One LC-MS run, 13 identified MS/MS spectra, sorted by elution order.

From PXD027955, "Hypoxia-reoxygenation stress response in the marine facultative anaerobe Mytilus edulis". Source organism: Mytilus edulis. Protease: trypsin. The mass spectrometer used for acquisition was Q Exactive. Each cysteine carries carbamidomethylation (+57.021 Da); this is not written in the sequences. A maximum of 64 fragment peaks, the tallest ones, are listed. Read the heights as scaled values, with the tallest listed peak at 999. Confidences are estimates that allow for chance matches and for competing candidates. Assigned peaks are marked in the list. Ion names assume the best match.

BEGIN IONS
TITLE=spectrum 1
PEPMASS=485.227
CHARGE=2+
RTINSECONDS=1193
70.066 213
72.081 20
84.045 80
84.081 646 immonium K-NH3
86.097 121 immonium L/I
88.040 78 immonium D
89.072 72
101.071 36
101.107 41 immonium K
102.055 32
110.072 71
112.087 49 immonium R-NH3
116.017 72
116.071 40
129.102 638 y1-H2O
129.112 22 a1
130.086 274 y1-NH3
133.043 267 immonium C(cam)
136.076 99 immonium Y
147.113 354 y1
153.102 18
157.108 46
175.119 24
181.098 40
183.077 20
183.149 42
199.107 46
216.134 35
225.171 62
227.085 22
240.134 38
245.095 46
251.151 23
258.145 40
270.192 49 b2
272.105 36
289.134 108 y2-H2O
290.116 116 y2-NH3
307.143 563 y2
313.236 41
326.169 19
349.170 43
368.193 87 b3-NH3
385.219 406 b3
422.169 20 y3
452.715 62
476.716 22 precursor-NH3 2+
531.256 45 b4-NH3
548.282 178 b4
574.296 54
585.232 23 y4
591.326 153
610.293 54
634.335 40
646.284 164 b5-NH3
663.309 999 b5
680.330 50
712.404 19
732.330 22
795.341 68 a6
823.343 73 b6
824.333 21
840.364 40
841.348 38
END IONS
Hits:
#1 RLDYDCK, probability 0.99
Bond coverage: 5 of 6

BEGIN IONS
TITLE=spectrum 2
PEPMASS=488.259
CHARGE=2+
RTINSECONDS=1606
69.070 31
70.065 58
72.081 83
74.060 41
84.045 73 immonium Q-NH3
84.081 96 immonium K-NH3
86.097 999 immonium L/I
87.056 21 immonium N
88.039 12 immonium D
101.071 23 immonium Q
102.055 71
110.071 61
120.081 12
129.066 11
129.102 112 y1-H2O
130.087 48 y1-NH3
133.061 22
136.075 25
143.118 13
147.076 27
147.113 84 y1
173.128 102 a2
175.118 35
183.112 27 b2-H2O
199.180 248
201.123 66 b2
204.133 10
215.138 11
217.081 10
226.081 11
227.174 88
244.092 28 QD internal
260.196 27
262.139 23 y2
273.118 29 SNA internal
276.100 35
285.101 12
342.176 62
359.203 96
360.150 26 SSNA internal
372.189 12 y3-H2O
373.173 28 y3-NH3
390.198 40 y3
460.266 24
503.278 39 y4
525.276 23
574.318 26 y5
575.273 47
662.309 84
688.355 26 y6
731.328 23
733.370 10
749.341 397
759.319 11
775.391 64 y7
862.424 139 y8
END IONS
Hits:
#1 ISSNALQDK, probability 0.99
Bond coverage: 8 of 8
Probably co-isolated: LLSSSEPSR [z=2] - y1 175.118, b2 227.174, y3 359.203, y5 575.273, y6 662.309, y7 749.341

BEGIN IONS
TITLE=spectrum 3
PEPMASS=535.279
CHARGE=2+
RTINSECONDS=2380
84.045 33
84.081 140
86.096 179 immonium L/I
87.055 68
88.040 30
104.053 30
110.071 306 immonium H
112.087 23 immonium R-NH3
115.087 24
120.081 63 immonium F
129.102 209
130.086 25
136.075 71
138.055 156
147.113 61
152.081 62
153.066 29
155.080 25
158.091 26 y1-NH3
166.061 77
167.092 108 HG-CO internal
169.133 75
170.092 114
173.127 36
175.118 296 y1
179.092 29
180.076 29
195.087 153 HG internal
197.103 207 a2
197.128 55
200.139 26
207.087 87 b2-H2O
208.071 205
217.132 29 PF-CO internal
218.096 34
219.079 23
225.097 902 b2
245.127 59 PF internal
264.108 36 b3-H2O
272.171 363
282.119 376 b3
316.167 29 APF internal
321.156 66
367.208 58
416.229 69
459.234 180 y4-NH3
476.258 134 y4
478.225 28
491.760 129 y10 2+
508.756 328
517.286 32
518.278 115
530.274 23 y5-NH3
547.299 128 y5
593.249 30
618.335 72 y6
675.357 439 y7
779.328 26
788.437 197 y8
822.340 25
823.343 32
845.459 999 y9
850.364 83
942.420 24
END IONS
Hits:
#1 SHGLGAAPFGR, probability 0.99
Bond coverage: 8 of 10; Species: Mytilus edulis

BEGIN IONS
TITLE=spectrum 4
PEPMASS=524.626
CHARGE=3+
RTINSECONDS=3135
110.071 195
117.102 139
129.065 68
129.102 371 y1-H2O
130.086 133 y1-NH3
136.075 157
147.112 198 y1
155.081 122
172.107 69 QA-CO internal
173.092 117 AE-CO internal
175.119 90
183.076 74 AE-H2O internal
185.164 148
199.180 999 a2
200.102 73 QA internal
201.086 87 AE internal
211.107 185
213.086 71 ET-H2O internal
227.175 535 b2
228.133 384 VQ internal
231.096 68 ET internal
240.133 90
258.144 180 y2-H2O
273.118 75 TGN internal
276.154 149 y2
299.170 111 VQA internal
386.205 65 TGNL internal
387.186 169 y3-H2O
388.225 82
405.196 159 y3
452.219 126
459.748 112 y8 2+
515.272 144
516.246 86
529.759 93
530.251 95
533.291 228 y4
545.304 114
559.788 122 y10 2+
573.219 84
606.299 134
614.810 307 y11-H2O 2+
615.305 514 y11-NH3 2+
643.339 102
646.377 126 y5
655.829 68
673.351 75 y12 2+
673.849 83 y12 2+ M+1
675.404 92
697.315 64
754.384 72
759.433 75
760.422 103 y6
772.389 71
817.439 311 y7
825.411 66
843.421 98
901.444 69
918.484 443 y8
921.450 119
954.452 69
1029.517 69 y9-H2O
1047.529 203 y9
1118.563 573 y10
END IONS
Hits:
#1 LLVQAETGNLKEEK, probability 0.99
Bond coverage: 11 of 13; Species: Mytilus edulis

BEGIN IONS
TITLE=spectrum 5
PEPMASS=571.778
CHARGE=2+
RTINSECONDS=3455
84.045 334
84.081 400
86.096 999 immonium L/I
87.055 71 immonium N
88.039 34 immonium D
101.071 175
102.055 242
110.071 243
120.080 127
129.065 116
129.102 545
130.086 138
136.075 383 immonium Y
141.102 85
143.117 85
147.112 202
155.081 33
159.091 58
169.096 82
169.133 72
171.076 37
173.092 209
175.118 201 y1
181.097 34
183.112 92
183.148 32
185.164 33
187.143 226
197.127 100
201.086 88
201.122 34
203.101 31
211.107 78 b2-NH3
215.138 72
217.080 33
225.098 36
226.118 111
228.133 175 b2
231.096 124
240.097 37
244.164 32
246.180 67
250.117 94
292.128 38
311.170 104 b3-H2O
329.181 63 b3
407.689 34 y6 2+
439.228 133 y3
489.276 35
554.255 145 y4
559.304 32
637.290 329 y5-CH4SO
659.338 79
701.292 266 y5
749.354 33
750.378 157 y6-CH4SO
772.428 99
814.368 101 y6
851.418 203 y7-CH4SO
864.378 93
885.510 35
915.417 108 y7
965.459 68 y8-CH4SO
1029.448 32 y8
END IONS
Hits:
#1 LNTIM(ox)DYTR, probability 0.99
Bond coverage: 7 of 8

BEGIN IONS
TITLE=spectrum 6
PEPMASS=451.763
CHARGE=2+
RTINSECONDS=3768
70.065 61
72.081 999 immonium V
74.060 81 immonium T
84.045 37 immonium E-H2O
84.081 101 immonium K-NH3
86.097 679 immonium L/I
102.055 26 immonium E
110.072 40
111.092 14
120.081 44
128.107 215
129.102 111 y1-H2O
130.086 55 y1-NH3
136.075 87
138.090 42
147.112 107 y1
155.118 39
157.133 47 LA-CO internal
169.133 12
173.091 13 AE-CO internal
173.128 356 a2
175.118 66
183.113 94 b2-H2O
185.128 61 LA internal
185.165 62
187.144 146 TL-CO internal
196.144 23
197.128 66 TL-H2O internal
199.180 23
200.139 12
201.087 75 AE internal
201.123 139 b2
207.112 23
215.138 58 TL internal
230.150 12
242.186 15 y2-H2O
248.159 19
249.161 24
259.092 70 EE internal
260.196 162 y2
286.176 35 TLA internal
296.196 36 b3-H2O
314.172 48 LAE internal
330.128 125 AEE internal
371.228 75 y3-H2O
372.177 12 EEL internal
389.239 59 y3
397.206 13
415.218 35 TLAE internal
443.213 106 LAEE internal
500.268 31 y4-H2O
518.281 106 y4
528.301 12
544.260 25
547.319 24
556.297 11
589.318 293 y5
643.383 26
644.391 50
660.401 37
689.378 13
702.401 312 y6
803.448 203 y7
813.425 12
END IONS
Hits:
#1 VTLAEELK, probability 0.99
Bond coverage: 7 of 7; Species: Mytilus edulis

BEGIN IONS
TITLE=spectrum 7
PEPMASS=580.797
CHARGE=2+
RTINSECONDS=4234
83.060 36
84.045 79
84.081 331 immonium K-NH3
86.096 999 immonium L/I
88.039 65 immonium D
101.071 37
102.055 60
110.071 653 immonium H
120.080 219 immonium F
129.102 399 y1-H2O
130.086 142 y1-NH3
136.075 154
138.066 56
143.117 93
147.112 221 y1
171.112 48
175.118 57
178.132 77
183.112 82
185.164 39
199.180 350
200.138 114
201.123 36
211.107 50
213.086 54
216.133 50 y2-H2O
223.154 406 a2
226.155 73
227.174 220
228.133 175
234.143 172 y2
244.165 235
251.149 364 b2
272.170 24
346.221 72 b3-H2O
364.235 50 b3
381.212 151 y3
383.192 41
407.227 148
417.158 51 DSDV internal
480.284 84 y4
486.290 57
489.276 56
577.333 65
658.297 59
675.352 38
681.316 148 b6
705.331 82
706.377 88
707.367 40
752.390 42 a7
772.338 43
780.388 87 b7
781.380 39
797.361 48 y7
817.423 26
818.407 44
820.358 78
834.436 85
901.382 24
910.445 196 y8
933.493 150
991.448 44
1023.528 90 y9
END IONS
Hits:
#1 HLIDSDVFSK, probability 0.90
Bond coverage: 7 of 9; Species: Mytilus edulis
Probably co-isolated: ILVQEGIYPK [z=2] - b2 227.174, y2 244.165, y3 407.227, y5 577.333, y6 706.377, y7 834.436

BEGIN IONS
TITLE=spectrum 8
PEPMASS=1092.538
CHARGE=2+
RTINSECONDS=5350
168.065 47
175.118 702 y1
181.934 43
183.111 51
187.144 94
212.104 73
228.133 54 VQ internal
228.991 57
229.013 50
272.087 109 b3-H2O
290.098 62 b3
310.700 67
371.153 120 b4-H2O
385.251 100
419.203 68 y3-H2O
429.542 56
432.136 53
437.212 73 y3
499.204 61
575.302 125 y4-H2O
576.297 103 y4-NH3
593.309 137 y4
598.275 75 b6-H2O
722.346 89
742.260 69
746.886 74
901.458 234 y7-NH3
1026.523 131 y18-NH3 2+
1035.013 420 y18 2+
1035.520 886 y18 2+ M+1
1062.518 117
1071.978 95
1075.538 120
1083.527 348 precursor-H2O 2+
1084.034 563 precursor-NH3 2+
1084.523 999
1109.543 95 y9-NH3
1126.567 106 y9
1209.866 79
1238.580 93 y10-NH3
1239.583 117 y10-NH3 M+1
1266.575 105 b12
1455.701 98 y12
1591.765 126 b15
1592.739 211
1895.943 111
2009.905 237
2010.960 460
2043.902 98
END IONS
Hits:
#1 DSSVQVLAEEAHPIDRFDR, probability 0.90
Bond coverage: 8 of 18; Species: Mytilus edulis

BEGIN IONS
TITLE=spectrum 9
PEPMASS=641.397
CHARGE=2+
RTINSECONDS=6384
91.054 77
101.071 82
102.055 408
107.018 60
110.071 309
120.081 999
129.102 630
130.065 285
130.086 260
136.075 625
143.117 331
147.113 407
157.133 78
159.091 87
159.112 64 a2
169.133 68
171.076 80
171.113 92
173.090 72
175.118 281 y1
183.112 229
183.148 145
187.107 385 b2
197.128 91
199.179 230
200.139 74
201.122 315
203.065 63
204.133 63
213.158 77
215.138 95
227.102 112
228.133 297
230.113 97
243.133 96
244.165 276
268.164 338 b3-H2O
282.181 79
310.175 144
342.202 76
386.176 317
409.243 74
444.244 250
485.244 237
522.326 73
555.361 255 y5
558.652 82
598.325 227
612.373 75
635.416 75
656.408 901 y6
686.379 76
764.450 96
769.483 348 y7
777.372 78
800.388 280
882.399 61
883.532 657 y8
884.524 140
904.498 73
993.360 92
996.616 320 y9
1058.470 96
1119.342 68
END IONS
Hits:
#1 VSVLNITGPLIR, probability 0.99
Bond coverage: 7 of 11; Species: Mytilus edulis

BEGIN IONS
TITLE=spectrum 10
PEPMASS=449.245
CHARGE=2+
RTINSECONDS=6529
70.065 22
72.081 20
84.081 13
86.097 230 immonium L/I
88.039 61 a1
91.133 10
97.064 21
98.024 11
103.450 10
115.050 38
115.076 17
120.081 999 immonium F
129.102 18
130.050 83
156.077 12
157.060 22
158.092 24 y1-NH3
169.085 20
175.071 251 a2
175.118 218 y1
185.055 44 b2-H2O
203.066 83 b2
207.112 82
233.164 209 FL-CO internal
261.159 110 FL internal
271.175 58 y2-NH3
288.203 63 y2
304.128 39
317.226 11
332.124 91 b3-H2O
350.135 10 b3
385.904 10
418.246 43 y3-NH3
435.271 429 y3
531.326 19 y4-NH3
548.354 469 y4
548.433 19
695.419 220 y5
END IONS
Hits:
#1 DSFLFIR, probability 0.99
Bond coverage: 5 of 6

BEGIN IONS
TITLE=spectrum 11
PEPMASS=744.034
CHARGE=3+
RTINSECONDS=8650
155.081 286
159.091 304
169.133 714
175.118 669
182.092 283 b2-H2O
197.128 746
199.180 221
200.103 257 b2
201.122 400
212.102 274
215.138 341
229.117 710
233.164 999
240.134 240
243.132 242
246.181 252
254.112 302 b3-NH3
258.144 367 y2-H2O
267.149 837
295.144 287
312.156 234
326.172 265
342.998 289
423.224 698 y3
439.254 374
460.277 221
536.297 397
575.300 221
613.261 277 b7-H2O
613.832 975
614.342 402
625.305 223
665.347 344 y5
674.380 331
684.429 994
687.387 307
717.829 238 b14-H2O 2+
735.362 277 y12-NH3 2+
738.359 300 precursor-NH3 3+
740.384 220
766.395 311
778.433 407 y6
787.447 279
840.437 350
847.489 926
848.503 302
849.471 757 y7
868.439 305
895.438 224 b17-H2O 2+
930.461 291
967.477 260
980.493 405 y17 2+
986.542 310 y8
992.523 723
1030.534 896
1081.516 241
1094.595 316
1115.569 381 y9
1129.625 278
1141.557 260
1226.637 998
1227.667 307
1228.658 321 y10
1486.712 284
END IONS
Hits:
#1 QAATGSDIEEIEHAIELFEK, probability 0.90
Bond coverage: 9 of 19; Species: Mytilus edulis

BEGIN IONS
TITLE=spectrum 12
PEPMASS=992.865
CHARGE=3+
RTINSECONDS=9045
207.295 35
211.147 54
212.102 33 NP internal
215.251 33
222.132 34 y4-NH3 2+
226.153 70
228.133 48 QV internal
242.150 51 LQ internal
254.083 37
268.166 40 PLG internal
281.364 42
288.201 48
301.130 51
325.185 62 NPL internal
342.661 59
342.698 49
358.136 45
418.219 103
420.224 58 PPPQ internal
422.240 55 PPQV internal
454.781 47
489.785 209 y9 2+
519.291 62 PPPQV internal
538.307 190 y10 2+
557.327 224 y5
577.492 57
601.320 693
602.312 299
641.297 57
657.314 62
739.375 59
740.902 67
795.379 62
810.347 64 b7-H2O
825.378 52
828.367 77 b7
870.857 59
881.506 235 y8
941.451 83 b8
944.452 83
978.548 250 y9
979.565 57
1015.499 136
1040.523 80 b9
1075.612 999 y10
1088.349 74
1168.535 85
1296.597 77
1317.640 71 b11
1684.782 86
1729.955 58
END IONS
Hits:
#1 QDDLQLDLVYNPLGGFLPPPQVPLAEK, probability 0.90
Bond coverage: 8 of 26; Species: Mytilus edulis

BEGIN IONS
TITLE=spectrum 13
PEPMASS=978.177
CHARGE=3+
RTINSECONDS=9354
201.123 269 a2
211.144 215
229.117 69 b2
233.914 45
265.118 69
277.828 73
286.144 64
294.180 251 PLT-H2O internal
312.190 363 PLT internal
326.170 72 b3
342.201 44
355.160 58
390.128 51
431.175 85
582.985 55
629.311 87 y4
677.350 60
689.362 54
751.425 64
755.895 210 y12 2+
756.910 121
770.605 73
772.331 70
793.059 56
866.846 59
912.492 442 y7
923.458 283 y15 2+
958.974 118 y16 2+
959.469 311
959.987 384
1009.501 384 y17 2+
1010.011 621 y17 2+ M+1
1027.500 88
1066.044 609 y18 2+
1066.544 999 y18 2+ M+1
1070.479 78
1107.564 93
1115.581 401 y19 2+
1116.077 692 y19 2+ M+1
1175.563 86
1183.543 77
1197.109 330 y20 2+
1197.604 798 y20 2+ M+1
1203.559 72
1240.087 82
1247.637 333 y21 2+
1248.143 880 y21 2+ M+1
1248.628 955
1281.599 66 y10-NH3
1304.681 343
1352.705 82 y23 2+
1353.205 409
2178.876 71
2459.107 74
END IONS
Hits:
#1 DLPLTYVLTAGYDVLRDDGLIYYQR, probability 0.99
Bond coverage: 12 of 24; Species: Mytilus edulis